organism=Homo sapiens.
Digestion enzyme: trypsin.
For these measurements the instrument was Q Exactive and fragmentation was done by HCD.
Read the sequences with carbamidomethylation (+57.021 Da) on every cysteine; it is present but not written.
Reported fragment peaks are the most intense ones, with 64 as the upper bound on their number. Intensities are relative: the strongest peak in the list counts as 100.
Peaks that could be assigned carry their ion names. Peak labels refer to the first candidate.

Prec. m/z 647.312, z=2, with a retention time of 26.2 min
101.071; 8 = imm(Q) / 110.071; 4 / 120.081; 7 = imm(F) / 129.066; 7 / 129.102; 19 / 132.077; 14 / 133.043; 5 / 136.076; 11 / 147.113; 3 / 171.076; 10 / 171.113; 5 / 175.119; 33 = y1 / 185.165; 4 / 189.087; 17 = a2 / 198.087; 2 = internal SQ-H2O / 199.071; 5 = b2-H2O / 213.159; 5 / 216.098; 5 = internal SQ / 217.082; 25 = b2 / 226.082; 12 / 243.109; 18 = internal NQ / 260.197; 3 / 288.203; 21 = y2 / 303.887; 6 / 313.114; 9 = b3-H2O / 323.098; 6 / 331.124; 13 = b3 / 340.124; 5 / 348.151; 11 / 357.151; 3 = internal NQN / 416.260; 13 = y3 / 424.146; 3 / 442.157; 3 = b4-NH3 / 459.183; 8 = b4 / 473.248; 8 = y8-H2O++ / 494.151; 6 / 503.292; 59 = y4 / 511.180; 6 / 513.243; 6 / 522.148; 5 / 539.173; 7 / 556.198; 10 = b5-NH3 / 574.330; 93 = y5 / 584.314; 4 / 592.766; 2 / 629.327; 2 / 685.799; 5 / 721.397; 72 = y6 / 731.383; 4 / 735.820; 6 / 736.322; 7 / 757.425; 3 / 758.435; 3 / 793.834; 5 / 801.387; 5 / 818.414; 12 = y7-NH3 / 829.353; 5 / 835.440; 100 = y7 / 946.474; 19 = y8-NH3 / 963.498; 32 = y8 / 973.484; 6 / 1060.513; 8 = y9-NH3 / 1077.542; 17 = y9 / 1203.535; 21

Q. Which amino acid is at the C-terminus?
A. Arginine (R)

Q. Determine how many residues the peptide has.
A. 11 residues long.

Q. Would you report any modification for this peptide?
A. No.

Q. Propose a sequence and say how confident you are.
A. TDNQNFASQLR
Assignment confidence: 99%
Other candidates: none close

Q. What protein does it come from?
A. Myotonin-protein kinase (DMPK, Q09013), residues 494 to 504.